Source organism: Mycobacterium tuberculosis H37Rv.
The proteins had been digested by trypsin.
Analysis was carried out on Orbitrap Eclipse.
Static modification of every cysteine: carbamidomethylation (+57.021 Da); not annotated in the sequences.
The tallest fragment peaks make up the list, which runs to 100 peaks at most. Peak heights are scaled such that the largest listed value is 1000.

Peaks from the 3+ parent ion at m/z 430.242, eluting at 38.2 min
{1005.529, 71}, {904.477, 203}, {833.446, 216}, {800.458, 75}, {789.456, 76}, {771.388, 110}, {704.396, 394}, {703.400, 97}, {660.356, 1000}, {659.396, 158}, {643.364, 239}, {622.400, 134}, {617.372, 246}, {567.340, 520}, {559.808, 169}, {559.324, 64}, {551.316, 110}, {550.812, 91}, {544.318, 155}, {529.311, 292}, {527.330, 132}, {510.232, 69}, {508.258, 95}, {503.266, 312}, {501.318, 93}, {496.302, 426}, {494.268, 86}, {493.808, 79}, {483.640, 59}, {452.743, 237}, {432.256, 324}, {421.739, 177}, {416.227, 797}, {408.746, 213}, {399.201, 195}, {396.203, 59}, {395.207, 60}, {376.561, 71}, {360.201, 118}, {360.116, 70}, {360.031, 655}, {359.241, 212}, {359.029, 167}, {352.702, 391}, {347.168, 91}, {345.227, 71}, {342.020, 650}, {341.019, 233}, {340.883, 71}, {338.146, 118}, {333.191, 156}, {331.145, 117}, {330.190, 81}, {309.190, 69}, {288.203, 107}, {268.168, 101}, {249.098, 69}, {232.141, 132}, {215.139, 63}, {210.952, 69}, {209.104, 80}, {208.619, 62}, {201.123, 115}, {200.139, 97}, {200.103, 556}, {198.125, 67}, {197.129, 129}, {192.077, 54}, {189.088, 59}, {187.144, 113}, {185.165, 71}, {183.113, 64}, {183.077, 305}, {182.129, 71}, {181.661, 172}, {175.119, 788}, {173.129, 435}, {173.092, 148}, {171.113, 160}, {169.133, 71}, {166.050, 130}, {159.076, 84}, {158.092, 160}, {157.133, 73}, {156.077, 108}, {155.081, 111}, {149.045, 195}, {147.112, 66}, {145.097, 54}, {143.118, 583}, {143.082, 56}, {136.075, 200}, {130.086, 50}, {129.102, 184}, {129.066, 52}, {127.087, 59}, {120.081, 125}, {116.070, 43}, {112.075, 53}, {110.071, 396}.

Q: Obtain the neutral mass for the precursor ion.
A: 1287.704 Da, i.e. (m/z − 1.00728) × 3.

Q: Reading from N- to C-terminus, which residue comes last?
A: The residue is arginine (R).

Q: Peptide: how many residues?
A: 12 residues.

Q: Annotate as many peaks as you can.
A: 175.119 is y(1) +R; 288.203 is y(2) +L; 359.241 is y(3) +A; 496.302 is y(4) +H; 567.340 is y(5) +A; 704.396 is y(6) +H; 352.702 is y(6)++; 833.446 is y(7) +E; 904.477 is y(8) +A; 452.743 is y(8)++; 1005.529 is y(9) +T; 503.266 is y(9)++; 559.808 is y(10)++ +L; 171.113 is b(2) +AV; 158.092 is y(1)-NH3; 494.268 is y(9)-H2O++; 143.118 is a(2); 338.146 is internal AEH; 110.071 is imm H

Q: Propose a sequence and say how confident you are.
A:
1. AVLTAEHAHALR, secure